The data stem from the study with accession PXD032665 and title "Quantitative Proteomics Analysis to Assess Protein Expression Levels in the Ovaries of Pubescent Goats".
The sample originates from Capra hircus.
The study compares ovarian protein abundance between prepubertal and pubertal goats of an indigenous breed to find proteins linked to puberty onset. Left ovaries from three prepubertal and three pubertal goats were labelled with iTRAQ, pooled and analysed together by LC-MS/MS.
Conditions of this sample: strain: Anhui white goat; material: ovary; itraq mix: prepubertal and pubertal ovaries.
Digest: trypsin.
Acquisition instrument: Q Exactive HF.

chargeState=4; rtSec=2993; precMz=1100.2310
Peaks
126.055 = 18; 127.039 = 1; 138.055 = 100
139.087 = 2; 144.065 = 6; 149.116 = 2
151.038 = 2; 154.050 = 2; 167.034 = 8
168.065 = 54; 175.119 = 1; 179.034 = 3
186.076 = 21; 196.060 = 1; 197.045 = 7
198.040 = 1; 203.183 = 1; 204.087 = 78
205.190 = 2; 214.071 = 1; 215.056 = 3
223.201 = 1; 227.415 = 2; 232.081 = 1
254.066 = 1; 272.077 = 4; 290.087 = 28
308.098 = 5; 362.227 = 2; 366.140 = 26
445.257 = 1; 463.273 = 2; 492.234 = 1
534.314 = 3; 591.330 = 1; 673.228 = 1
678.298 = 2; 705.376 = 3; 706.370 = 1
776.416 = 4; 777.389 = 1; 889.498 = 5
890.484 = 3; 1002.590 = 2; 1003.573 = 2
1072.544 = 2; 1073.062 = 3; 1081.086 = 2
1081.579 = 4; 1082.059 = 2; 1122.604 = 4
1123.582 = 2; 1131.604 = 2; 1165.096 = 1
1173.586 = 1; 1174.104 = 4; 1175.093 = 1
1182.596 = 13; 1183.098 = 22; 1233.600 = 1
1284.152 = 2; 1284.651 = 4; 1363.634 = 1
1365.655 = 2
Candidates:
- [iTRAQ8plex]-GTAGNALIEGASQLVGEN[Glycan:HexNAc4Hex5NeuGc2]R (confidence 90%)
PTMs: an iTRAQ 8-plex tag on the N-terminus and an N-glycan of composition HexNAc4Hex5NeuGc2 on N18
Molecular formula: C167[13C]7H289N34[15N]O95
Calculated mass: 4396.9064 Da
Error: -2.6 ppm
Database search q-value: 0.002
Neutral mass: 4396.895 Da
Assigned peaks:
138.055 oxonium HexNAc fragment
144.065 oxonium HexNAc fragment
168.065 oxonium HexNAc-2H2O
175.119 y1
186.076 oxonium HexNAc-H2O
204.087 oxonium HexNAc
290.087 oxonium NeuGc-H2O
308.098 oxonium NeuGc
362.227 b1
366.140 oxonium HexHexNAc
463.273 b2
534.314 b3
591.330 b4
705.376 b5
776.416 b6
777.389 y15-NH3^2+
889.498 b7
1002.590 b8
1081.086 Y0^2+
1081.579 Y0^2+ iso1
1182.596 Y1^2+
1183.098 Y1^2+ iso1
1284.152 Y2^2+
1284.651 Y2^2+ iso1